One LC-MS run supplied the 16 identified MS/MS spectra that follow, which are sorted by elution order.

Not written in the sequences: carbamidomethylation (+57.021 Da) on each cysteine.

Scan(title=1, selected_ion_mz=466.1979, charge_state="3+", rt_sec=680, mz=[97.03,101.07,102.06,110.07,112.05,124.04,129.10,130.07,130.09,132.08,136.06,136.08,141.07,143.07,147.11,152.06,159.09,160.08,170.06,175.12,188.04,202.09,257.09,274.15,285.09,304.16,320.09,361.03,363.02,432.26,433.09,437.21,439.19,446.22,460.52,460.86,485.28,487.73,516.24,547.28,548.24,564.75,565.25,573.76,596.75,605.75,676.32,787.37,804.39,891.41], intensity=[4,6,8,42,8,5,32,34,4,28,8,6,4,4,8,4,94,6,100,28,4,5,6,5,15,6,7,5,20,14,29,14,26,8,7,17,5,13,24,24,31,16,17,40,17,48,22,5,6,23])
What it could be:
  WDGM(+15.99)SQEDKER, 99%
Precursor error: -0.4 ppm
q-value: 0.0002
Species: Photorhabdus laumondii
Matched peaks: 101.07 [Imm-Q], 102.06 [Imm-E], 159.09 [Imm-W], 175.12 [y1], 274.15 [y4^2+], 304.16 [y2], 320.09 [internal DGM(+15.99)], 432.26 [y3], 437.21 [y7-18^2+], 446.22 [y7^2+], 460.52 [prec-17^3+], 516.24 [y9-64^2+], 547.28 [y4], 548.24 [y9^2+], 573.76 [y10-64^2+], 596.75 [y10-18^2+], 605.75 [y10^2+], 676.32 [y5], 787.37 [y6-17], 804.39 [y6], 891.41 [y7]

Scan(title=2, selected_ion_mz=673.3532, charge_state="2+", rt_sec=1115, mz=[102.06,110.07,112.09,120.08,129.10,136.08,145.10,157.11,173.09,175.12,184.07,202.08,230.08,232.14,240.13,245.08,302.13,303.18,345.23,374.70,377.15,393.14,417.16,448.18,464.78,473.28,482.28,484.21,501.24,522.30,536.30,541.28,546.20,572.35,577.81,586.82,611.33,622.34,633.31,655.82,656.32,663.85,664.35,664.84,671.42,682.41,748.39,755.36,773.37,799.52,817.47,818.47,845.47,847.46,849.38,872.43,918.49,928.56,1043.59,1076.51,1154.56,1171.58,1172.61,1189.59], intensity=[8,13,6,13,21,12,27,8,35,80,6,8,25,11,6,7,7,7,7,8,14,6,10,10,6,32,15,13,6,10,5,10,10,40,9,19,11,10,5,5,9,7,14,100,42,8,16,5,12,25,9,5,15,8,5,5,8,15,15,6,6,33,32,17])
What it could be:
  RLQVANYPNDR, 99%
Precursor error: +1.5 ppm
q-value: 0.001
Species: Photorhabdus laumondii
Matched peaks: 112.09 [Imm-R-17], 136.08 [Imm-Y], 157.11 [y1-18], 175.12 [y1], 484.21 [y4-17], 501.24 [y4], 664.35 [prec-18^2+], 664.84 [prec-17^2+], 682.41 [b6], 817.47 [a7], 818.47 [a7 13C], 845.47 [b7], 849.38 [y7], 1076.51 [y9], 1154.56 [b10-17], 1171.58 [b10], 1172.61 [b10 13C], 1189.59 [y10]

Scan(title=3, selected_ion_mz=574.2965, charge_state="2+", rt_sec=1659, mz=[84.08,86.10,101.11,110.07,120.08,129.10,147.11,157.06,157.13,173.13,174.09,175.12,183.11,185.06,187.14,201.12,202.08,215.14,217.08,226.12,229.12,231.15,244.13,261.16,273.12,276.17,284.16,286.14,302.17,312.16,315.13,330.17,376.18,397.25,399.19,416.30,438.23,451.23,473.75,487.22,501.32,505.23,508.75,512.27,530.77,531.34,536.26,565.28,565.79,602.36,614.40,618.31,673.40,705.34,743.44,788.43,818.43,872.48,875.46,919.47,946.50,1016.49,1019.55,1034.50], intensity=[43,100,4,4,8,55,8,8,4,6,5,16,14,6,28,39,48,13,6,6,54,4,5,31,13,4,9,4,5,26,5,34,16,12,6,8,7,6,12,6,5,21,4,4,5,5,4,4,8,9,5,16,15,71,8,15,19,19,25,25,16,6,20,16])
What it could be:
  LDTLSIEDNK, 99%
Precursor error: +1.4 ppm
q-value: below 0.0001
Species: Photorhabdus laumondii
Matched peaks: 84.08 [Imm-K-17], 86.10 [Imm-L/I], 101.11 [Imm-K], 129.10 [y1-18], 147.11 [y1], 187.14 [internal TL-28], 201.12 [a2], 215.14 [internal TL], 217.08 [internal DT], 229.12 [b2], 244.13 [y2-17], 261.16 [y2], 302.17 [a3], 312.16 [b3-18], 330.17 [b3], 376.18 [y3], 451.23 [y8-18^2+], 487.22 [y4-18], 505.23 [y4], 508.75 [y9-18^2+], 512.27 [b5-18], 565.79 [prec-17^2+], 618.31 [y5], 705.34 [y6], 818.43 [y7], 919.47 [y8], 1016.49 [y9-18], 1034.50 [y9]
Apparently also in the isolation window: KFEELVQVR/2 at m/z 574.33, with 175.12 [y1], 276.17 [b2], 501.32 [y4], 614.40 [y5], 743.44 [y6], 872.48 [y7], 1019.55 [y8]

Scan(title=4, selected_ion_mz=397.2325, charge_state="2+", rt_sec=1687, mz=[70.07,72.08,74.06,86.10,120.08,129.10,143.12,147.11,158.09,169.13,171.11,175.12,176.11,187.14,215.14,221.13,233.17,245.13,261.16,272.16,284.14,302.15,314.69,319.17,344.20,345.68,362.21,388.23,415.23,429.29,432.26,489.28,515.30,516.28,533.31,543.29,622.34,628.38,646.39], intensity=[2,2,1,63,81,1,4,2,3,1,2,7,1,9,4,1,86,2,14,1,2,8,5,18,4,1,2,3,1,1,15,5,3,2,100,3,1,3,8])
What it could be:
  FITIGSR, 99%
Precursor error: +1.3 ppm
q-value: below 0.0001
Species: Photorhabdus laumondii
Matched peaks: 74.06 [Imm-T], 86.10 [Imm-L/I], 120.08 [Imm-F], 143.12 [internal IG-28], 158.09 [y1-17], 171.11 [internal IG], 175.12 [y1], 187.14 [internal IT-28], 215.14 [internal IT], 233.17 [a2], 245.13 [y2-17], 261.16 [b2], 272.16 [internal TIG], 302.15 [y3-17], 314.69 [y6-18^2+], 319.17 [y3], 344.20 [b3-18], 362.21 [b3], 388.23 [prec-18^2+], 415.23 [y4-17], 432.26 [y4], 515.30 [y5-18], 516.28 [y5-17], 533.31 [y5], 628.38 [y6-18], 646.39 [y6]

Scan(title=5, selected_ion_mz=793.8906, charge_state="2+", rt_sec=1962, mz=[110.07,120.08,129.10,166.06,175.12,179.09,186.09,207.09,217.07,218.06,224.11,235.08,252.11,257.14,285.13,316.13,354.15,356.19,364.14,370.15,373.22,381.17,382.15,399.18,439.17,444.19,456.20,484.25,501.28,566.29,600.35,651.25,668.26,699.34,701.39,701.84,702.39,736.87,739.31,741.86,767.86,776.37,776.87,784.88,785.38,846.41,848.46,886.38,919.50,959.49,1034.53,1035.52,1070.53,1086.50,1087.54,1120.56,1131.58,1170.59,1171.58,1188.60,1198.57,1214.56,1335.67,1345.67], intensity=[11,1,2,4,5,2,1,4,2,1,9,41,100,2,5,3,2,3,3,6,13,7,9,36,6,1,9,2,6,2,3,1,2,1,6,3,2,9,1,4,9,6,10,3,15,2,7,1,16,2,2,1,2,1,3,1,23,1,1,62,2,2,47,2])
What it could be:
  NHFGPDAFTVQPTR, 99%
Precursor error: +1.8 ppm
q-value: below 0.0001
Species: Photorhabdus laumondii
Matched peaks: 110.07 [Imm-H], 120.08 [Imm-F], 175.12 [y1], 224.11 [a2], 235.08 [b2-17], 252.11 [b2], 257.14 [internal HF-28], 285.13 [internal HF], 356.19 [y3-17], 373.22 [y3], 381.17 [b3-18], 382.15 [b3-17], 399.18 [b3], 439.17 [b4-17], 456.20 [b4], 484.25 [y4-17], 501.28 [y4], 566.29 [y10^2+], 600.35 [y5], 701.39 [y6], 702.39 [y6 13C], 736.87 [y13^2+], 739.31 [b7], 784.88 [prec-18^2+], 785.38 [prec-17^2+], 848.46 [y7], 886.38 [b8], 919.50 [y8], 1034.53 [y9], 1035.52 [y9 13C], 1086.50 [b10], 1131.58 [y10], 1170.59 [y11-18], 1171.58 [y11-17], 1188.60 [y11], 1214.56 [b11], 1335.67 [y12]

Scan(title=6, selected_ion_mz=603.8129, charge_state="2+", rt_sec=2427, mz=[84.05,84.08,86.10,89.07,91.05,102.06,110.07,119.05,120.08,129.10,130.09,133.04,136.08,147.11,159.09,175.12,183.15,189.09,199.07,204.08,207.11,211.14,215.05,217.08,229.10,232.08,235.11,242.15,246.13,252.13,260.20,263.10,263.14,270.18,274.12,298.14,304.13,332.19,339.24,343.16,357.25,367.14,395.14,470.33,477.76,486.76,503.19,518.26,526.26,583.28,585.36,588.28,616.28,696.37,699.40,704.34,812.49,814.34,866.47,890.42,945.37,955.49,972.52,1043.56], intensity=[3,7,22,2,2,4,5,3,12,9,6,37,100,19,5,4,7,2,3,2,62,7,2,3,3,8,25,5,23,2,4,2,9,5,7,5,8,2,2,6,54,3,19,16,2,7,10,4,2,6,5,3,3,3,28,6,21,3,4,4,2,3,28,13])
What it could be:
  YACINDLPIK, 99%
Precursor error: -0.2 ppm
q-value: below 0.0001
Species: Photorhabdus laumondii
Matched peaks: 84.08 [Imm-K-17], 86.10 [Imm-L/I], 129.10 [y1-18], 130.09 [y1-17], 133.04 [Imm-C(cam)], 136.08 [Imm-Y], 147.11 [y1], 183.15 [internal LP-28], 204.08 [internal AC-28], 207.11 [a2], 211.14 [internal LP], 232.08 [internal AC], 235.11 [b2], 246.13 [internal CI-28], 260.20 [y2], 274.12 [internal CI], 339.24 [y3-18], 343.16 [internal IND], 357.25 [y3], 367.14 [a3], 395.14 [b3], 470.33 [y4], 477.76 [y8-18^2+], 486.76 [y8^2+], 503.19 [internal CIND], 585.36 [y5], 699.40 [y6], 812.49 [y7], 955.49 [y8-17], 972.52 [y8], 1043.56 [y9]
Apparently also in the isolation window: DTVWWADQGK/2 at m/z 603.28, with 217.08 [b2], 332.19 [y3], 518.26 [y5], 704.34 [y6], 890.42 [y7]

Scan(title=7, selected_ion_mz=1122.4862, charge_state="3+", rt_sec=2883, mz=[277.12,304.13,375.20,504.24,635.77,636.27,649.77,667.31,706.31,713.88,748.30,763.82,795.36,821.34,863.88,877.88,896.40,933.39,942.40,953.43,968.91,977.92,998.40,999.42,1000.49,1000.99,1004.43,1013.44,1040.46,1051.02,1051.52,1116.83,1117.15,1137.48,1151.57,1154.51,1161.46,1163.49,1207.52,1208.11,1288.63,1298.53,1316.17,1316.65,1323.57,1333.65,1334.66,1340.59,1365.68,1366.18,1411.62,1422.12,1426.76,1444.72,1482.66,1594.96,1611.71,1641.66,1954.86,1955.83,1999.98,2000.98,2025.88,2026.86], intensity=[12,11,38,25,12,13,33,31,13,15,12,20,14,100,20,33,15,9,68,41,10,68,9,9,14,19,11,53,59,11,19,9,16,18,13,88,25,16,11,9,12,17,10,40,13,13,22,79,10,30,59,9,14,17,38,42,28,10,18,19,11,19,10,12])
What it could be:
  FSSAMSHSYYHIDDIEAAWNSGTQYEGGNK, 99%
Precursor error: +0.0 ppm
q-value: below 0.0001
Matched peaks: 304.13 [b3-18], 375.20 [y4], 504.24 [y5], 649.77 [b11^2+], 667.31 [y6], 706.31 [b12^2+], 748.30 [b7], 763.82 [b13^2+], 795.36 [y7], 821.34 [b14^2+], 877.88 [b15^2+], 896.40 [y8], 933.39 [b16-18^2+], 942.40 [b16^2+], 953.43 [y9], 968.91 [b17-18^2+], 977.92 [b17^2+], 998.40 [b9], 999.42 [b9 13C], 1004.43 [b18-18^2+], 1013.44 [b18^2+], 1040.46 [y10], 1137.48 [y11-17], 1154.51 [y11], 1161.46 [b10], 1163.49 [b20^2+], 1298.53 [b11], 1323.57 [y12-17], 1340.59 [y12], 1411.62 [b12], 1482.66 [y14], 1611.71 [y15], 1641.66 [b14], 2025.88 [b18], 2026.86 [b18 13C]

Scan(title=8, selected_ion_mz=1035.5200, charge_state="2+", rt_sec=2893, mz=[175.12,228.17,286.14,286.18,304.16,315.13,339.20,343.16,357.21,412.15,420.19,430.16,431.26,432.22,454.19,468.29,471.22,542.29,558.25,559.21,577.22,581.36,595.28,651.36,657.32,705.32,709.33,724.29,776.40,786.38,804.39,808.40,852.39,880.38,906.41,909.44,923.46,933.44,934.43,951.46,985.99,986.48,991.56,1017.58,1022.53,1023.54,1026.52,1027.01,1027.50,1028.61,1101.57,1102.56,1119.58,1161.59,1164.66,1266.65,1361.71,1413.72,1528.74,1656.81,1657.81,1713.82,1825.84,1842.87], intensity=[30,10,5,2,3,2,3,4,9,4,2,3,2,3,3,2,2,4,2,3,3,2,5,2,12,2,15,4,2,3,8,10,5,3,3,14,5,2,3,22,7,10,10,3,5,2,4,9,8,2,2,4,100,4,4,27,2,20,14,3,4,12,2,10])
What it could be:
  VKEGQDFFPLTVNYQER, 99%
Precursor error: +1.8 ppm
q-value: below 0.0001
Species: Photorhabdus laumondii
Matched peaks: 175.12 [y1], 228.17 [b2], 304.16 [y2], 315.13 [internal EGQ], 339.20 [b3-18], 357.21 [b3], 430.16 [internal EGQD], 432.22 [y3], 542.29 [b5], 595.28 [y4], 657.32 [b6], 709.33 [y5], 776.40 [a7], 786.38 [b7-18], 804.39 [b7], 808.40 [y6], 909.44 [y7], 923.46 [a8], 933.44 [b8-18], 934.43 [b8-17], 951.46 [b8], 985.99 [y16^2+], 986.48 [y16^2+ 13C], 1022.53 [y8], 1023.54 [y8 13C], 1026.52 [prec-18^2+], 1027.01 [prec-17^2+], 1101.57 [y9-18], 1102.56 [y9-17], 1119.58 [y9], 1161.59 [b10], 1266.65 [y10], 1361.71 [b12], 1413.72 [y11], 1528.74 [y12], 1656.81 [y13], 1657.81 [y13 13C], 1713.82 [y14], 1825.84 [y15-17], 1842.87 [y15]

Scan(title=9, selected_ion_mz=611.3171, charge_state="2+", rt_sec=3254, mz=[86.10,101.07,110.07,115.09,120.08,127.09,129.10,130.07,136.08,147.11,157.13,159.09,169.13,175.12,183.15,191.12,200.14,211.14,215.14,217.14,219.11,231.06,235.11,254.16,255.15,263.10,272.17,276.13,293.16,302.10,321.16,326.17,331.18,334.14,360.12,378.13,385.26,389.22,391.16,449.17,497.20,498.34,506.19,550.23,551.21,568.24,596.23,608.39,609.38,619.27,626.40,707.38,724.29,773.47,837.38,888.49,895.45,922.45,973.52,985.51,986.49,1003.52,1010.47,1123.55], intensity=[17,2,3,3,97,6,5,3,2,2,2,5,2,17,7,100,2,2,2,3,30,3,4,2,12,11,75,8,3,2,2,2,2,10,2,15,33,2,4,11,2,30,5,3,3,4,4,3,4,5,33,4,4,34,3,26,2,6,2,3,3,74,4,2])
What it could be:
  AFDDFQIIPR, 99%
Precursor error: +0.6 ppm
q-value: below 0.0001
Species: Photorhabdus laumondii
Matched peaks: 86.10 [Imm-L/I], 101.07 [Imm-Q], 120.08 [Imm-F], 175.12 [y1], 183.15 [internal IP-28], 191.12 [a2], 211.14 [internal IP], 219.11 [b2], 231.06 [internal DD], 235.11 [internal FD-28], 254.16 [y2-18], 255.15 [y2-17], 263.10 [internal FD], 272.17 [y2], 276.13 [internal FQ], 334.14 [b3], 378.13 [internal FDD], 385.26 [y3], 389.22 [internal FQI], 391.16 [internal DFQ], 449.17 [b4], 498.34 [y4], 506.19 [internal DDFQ], 568.24 [a5], 596.23 [b5], 609.38 [y5-17], 626.40 [y5], 724.29 [b6], 773.47 [y6], 837.38 [b7], 888.49 [y7], 985.51 [y8-18], 986.49 [y8-17], 1003.52 [y8]

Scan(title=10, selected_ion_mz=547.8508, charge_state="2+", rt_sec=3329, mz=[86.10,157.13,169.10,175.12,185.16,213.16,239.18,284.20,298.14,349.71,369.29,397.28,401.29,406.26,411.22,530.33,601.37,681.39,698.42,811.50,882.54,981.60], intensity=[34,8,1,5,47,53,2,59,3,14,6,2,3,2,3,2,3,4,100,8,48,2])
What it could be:
  LVAIPAEILR, 99%
Precursor error: +1.0 ppm
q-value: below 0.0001
Species: Photorhabdus laumondii
Matched peaks: 86.10 [Imm-L/I], 169.10 [internal PA], 175.12 [y1], 185.16 [a2], 213.16 [b2], 284.20 [b3], 298.14 [internal PAE], 349.71 [y6^2+], 369.29 [a4], 397.28 [b4], 401.29 [y3], 406.26 [y7^2+], 411.22 [internal IPAE], 530.33 [y4], 601.37 [y5], 681.39 [y6-17], 698.42 [y6], 811.50 [y7], 882.54 [y8], 981.60 [y9]

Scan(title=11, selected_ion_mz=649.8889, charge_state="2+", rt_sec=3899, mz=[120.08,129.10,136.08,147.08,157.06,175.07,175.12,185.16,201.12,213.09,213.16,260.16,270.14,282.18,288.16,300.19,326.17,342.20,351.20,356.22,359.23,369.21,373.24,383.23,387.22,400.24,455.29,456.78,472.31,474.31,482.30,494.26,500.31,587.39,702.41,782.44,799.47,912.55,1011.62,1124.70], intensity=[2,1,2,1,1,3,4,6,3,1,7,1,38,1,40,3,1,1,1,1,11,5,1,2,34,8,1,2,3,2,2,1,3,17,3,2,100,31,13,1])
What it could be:
  SSLVIPDLSVLR, 99%
Precursor error: +2.1 ppm
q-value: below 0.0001
Species: Photorhabdus laumondii
Matched peaks: 147.08 [a2], 157.06 [b2-18], 175.07 [b2], 175.12 [y1], 185.16 [internal LV-28], 201.12 [internal SL], 213.09 [internal PD], 213.16 [internal LV], 260.16 [a3], 270.14 [b3-18], 282.18 [internal SLV-18], 288.16 [b3], 300.19 [internal SLV], 326.17 [internal IPD], 359.23 [a4], 369.21 [b4-18], 387.22 [b4], 400.24 [y7^2+], 456.78 [y8^2+], 472.31 [a5], 474.31 [y4], 482.30 [b5-18], 500.31 [b5], 587.39 [y5], 702.41 [y6], 782.44 [y7-17], 799.47 [y7], 912.55 [y8], 1011.62 [y9]

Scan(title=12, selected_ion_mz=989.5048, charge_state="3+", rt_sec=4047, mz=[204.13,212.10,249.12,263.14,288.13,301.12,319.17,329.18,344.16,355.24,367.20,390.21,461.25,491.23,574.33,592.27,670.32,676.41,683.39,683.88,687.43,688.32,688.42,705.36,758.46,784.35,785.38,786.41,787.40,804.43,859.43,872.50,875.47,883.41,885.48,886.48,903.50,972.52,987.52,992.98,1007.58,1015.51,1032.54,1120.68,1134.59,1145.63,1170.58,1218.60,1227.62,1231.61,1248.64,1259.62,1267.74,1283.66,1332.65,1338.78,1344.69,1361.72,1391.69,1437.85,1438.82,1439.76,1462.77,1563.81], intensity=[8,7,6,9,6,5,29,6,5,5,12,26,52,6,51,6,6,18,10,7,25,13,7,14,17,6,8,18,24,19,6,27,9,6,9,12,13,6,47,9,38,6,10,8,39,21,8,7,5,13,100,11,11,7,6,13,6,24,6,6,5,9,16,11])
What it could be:
  FTGANTLVVEGEGGATTINFDNAIIAAGSR, 90%
Precursor error: +4.9 ppm
Matched peaks: 249.12 [b2], 288.13 [b3-18], 301.12 [internal DNA], 319.17 [y3], 329.18 [internal NTL], 344.16 [internal TGAN], 390.21 [y4], 461.25 [y5], 491.23 [b5], 574.33 [y6], 592.27 [b6], 705.36 [b7], 758.46 [y8], 786.41 [b8-18], 787.40 [b8-17], 804.43 [b8], 872.50 [y9], 885.48 [b9-18], 886.48 [b9-17], 903.50 [b9], 987.52 [y10], 1015.51 [b10-17], 1032.54 [b10], 1134.59 [y11], 1218.60 [b12], 1231.61 [y12-17], 1248.64 [y12], 1332.65 [b14], 1344.69 [y13-17], 1361.72 [y13], 1462.77 [y14], 1563.81 [y15]

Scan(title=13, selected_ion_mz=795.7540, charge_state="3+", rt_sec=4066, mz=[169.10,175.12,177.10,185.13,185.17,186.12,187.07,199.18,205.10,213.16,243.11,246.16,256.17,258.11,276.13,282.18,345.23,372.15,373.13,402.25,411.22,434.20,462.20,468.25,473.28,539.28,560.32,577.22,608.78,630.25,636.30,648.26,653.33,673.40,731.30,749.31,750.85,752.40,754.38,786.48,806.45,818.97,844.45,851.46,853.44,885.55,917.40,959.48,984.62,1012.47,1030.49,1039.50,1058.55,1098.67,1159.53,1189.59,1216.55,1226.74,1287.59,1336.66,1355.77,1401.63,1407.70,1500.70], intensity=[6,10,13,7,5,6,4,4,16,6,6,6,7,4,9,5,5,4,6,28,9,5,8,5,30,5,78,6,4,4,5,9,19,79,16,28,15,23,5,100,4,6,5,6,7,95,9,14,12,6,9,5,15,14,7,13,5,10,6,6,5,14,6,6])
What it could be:
  GFAGEDATPALEGANVVLISAGVAR, 99%
Precursor error: +2.8 ppm
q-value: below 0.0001
Species: Photorhabdus laumondii
Matched peaks: 169.10 [internal PA], 175.12 [y1], 177.10 [a2], 185.13 [internal AL], 185.17 [internal VL-28], 187.07 [internal GE], 205.10 [b2], 213.16 [internal VL], 243.11 [internal GAN], 246.16 [y2], 258.11 [internal AGE], 276.13 [b3], 282.18 [internal PAL], 345.23 [y3], 372.15 [internal EGAN], 373.13 [internal AGED], 402.25 [y4], 411.22 [internal PALE], 434.20 [a5], 462.20 [b5], 468.25 [internal PALEG], 473.28 [y5], 539.28 [internal PALEGA], 560.32 [y6], 577.22 [b6], 630.25 [b7-18], 648.26 [b7], 673.40 [y7], 731.30 [b8-18], 749.31 [b8], 786.48 [y8], 818.97 [y17^2+], 885.55 [y9], 917.40 [b10], 984.62 [y10], 1012.47 [b11-18], 1030.49 [b11], 1098.67 [y11], 1159.53 [b12], 1216.55 [b13], 1287.59 [b14], 1355.77 [y14], 1401.63 [b15], 1500.70 [b16]

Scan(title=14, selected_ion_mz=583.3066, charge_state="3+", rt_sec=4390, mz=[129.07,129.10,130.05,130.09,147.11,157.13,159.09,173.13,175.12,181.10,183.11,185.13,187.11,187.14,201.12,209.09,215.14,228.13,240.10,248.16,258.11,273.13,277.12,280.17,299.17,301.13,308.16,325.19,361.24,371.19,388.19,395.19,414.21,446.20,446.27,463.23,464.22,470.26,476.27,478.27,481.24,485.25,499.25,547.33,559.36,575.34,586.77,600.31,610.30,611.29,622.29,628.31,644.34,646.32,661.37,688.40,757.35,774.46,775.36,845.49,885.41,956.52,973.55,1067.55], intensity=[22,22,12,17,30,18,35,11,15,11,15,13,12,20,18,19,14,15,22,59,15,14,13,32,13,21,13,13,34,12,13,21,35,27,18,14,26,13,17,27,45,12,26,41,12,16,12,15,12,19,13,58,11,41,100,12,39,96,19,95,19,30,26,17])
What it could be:
  QPVSSFEQALNWLTK, 99%
Precursor error: +2.2 ppm
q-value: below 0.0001
Species: Photorhabdus laumondii
Matched peaks: 129.10 [y1-18], 130.09 [y1-17], 147.11 [y1], 157.13 [internal AL-28], 159.09 [Imm-W], 185.13 [internal AL], 187.11 [internal VS], 187.14 [internal LT-28], 209.09 [b2-17], 215.14 [internal LT], 228.13 [internal LN], 240.10 [internal EQ-18], 248.16 [y2], 258.11 [internal EQ], 273.13 [internal NW-28], 277.12 [internal FE], 299.17 [internal ALN], 301.13 [internal NW], 308.16 [b3-17], 325.19 [b3], 361.24 [y3], 371.19 [internal PVSS], 395.19 [b4-17], 414.21 [internal LNW], 478.27 [y8-18^2+], 481.24 [b5-18], 485.25 [internal ALNW], 499.25 [b5], 547.33 [y4], 628.31 [b6-18], 644.34 [y5-17], 646.32 [b6], 661.37 [y5], 757.35 [b7-18], 774.46 [y6], 845.49 [y7], 885.41 [b8-18], 956.52 [y8-17], 973.55 [y8]

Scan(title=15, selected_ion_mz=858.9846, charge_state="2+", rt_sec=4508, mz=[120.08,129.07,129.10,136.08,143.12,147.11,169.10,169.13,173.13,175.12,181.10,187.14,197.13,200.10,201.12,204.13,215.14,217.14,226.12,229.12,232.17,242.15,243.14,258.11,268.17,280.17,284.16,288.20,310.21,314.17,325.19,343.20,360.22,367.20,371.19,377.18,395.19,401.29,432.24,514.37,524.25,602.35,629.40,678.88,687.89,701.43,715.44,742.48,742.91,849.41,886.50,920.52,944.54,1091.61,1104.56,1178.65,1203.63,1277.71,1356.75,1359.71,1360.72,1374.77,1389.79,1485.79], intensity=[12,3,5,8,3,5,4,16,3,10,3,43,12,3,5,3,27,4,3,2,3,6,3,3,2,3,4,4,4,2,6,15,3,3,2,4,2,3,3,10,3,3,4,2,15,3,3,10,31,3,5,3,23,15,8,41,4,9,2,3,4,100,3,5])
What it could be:
  TLQPVSFSDIDLLLR, 99%
Precursor error: +5.2 ppm
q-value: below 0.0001
Species: Photorhabdus laumondii
Matched peaks: 120.08 [Imm-F], 175.12 [y1], 187.14 [a2], 197.13 [b2-18], 201.12 [internal DI-28], 215.14 [b2], 226.12 [internal QP], 229.12 [internal DI], 242.15 [internal LQ], 284.16 [internal PVS], 288.20 [y2], 325.19 [b3-18], 343.20 [b3], 401.29 [y3], 514.37 [y4], 629.40 [y5], 678.88 [y12-18^2+], 687.89 [y12^2+], 742.48 [y6], 742.91 [y13-18^2+], 944.54 [y8], 1091.61 [y9], 1178.65 [y10], 1277.71 [y11], 1356.75 [y12-18], 1374.77 [y12], 1485.79 [y13-17]

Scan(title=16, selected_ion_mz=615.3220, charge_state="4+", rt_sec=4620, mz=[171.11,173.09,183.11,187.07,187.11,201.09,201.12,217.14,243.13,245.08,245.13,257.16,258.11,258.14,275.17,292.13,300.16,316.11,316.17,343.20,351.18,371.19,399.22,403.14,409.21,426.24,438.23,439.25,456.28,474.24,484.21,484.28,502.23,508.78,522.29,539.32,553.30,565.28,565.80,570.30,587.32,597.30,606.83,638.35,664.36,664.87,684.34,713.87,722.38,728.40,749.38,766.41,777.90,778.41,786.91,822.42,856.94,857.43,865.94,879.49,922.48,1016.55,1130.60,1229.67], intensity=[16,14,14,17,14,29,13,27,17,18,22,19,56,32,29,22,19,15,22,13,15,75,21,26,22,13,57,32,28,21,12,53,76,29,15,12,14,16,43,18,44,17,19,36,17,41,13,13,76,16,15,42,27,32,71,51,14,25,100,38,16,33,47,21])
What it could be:
  IGEALMISAEDVVNHIQSIYQK, 99%
Precursor error: +0.6 ppm
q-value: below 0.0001
Species: Photorhabdus laumondii
Matched peaks: 171.11 [b2], 173.09 [internal EA-28], 183.11 [internal IS-18], 187.07 [internal GE], 201.09 [internal EA], 201.12 [internal IS], 217.14 [internal LM-28], 245.08 [internal ED], 245.13 [internal LM], 257.16 [y2-18], 258.11 [internal GEA], 258.14 [y2-17], 275.17 [y2], 292.13 [internal YQ], 300.16 [b3], 316.11 [internal AED], 316.17 [internal ALM], 343.20 [a4], 351.18 [internal VNH], 371.19 [b4], 403.14 [internal SAED], 438.23 [y3], 456.28 [a5], 484.28 [b5], 508.78 [y8^2+], 565.80 [y9^2+], 606.83 [y10-17^2+], 638.35 [y5], 664.87 [y11^2+], 713.87 [y12-17^2+], 722.38 [y12^2+], 728.40 [b7], 749.38 [y6-17], 766.41 [y6], 777.90 [y13-18^2+], 778.41 [y13-18^2+ 13C], 786.91 [y13^2+], 822.42 [y14^2+], 856.94 [y15-18^2+], 857.43 [y15-17^2+], 865.94 [y15^2+], 879.49 [y7], 922.48 [y16^2+], 1016.55 [y8], 1130.60 [y9], 1229.67 [y10]

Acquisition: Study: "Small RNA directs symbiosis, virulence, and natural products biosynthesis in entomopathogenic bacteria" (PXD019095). The sample comes from Photorhabdus laumondii. The proteins were cleaved with trypsin. Instrument used: Q Exactive.